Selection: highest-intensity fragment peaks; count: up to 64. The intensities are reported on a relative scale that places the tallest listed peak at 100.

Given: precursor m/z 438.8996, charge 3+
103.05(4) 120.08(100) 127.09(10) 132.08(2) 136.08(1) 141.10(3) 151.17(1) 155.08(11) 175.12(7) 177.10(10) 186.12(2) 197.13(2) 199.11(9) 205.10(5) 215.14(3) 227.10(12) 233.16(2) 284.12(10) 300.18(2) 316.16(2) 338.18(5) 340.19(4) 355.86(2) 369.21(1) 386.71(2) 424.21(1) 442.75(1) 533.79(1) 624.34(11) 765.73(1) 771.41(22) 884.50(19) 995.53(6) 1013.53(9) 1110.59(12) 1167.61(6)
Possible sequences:
1) FGPELFK(cam)TYR	0.75
Precursor neutral mass: 1313.677 Da
Identified fragments: 175.12 y1 | 338.18 y2 | 624.34 y4 | 771.41 y5 | 884.50 y6 | 442.75 y6²⁺ | 1013.53 y7 | 1110.59 y8 | 1167.61 y9 | 205.10 b2 | 995.53 y7-H2O | 177.10 a2 | 127.09 int. GP-CO | 155.08 int. GP | 199.11 int. PE-CO | 227.10 int. PE | 284.12 int. GPE | 340.19 int. PEL | 120.08 imm. F | 136.08 imm. Y

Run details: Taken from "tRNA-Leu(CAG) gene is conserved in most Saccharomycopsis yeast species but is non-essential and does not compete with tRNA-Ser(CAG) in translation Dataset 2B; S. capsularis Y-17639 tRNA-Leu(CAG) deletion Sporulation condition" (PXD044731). Sample: Saccharomycopsis capsularis. Conditions of this sample: strain: NRRL Y-17639; genotype: tRNA-Leu(CAG) deletion; material: cells; treatment: sporulation condition; medium: YM agar; time: 24 days at 25 °C. For digestion, trypsin was used. Instrument | Q Exactive. The peak lists were processed by MaxQuant, which moves fragments of known charge to their 1+ m/z.